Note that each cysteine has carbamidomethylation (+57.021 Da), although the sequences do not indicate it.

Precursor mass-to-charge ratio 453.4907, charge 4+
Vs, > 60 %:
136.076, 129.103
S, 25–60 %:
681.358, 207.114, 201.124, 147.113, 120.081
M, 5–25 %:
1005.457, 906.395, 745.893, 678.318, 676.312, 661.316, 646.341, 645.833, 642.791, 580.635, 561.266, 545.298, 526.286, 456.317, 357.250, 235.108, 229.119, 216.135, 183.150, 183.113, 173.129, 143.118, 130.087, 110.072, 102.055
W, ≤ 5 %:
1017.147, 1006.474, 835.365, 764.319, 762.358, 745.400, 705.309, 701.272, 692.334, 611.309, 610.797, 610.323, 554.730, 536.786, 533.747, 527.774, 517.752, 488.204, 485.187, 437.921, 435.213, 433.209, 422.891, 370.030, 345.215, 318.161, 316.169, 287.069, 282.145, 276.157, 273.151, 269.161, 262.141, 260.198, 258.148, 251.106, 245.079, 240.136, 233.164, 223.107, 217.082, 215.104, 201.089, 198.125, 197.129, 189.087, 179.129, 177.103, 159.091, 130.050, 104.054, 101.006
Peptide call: AYSKAAFERESDVPLK
Probability: 99%
Monoisotopic mass: 1809.9261 Da; Precursor mass error: +4.2 ppm; Species: Homo sapiens; Neutral mass: 1809.934 Da
Assigned peaks: [(136.076, "immonium Y"), (129.103, "y1-18"), (147.113, "y1"), (681.358, "y12^2"), (120.081, "immonium F"), (207.114, "a2"), (130.087, "y1-17"), (526.286, "y14^3"), (357.250, "y3"), (216.135, "int SK"), (456.317, "y4"), (645.833, "y11^2"), (580.635, "y15^3"), (678.318, "b12^2"), (102.055, "immonium E"), (235.108, "b2"), (260.198, "y2"), (179.129, "y3^2"), (610.323, "y10^2"), (433.209, "b4-17"), (745.400, "y13^2"), (536.786, "y9^2"), (217.082, "int ES"), (215.104, "int DV"), (198.125, "int SK-18"), (197.129, "int VP"), (527.774, "y9-18^2"), (189.087, "int ES-28")]

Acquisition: The origin of the sample is Homo sapiens. Sample conditions: material: colorectal tissue, microdissected cells (FFPE); clinical group: normal mucosa. The experiment used HCD for fragmentation.